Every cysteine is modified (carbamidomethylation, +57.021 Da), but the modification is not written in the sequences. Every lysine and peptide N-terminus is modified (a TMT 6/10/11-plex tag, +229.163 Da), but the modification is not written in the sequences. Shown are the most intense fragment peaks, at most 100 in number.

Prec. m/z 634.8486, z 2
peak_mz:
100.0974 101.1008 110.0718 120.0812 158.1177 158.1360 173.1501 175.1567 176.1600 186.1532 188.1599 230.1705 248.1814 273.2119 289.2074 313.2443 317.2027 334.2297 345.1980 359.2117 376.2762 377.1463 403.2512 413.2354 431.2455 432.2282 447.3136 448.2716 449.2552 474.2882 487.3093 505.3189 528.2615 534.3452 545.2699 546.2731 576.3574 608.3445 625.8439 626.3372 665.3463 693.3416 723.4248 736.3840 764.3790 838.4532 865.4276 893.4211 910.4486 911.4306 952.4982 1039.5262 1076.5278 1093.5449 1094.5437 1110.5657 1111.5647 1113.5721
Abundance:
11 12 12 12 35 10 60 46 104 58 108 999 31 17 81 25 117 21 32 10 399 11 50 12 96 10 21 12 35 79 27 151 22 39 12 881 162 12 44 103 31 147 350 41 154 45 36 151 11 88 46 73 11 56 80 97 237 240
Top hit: SNDFAEK
Chance of being right: 0.99
Chemical formula: C50[13C]8H91N11[15N]2O18
Calculated monoisotopic mass: 1267.6814 Da
Bond coverage: 6 of 6
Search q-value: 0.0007
Protein's organism: Mus musculus
Precursor neutral mass: 1267.683 Da
Assigned peaks: 120.0812: imm. F, 230.1705: tag ion, 289.2074: a1, 317.2027: b1, 376.2762: y1, 377.1463: int(NDF), 403.2512: a2, 413.2354: b2-H2O, 431.2455: b2, 487.3093: y2-H2O, 505.3189: y2, 528.2615: b3-H2O, 546.2731: b3, 576.3574: y3, 625.8439: precursor-H2O(2+), 626.3372: precursor-NH3(2+), 665.3463: a4, 693.3416: b4, 723.4248: y4, 736.3840: a5, 764.3790: b5, 838.4532: y5, 865.4276: a6, 893.4211: b6, 952.4982: y6

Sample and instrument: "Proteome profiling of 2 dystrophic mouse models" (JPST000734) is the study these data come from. Derived from Mus musculus. Conditions of this sample: strain: C57BL/6 background; material: tibialis anterior muscle; health: mixed: healthy and Duchenne muscular dystrophy models; time: 16 weeks of age; multiplexed genotypes: wild type, mdx, mdx52 (3 mice each); fraction: IEF fraction 41. The sample was digested using trypsin. Mass spectrometer Q Exactive, fragmentation HCD.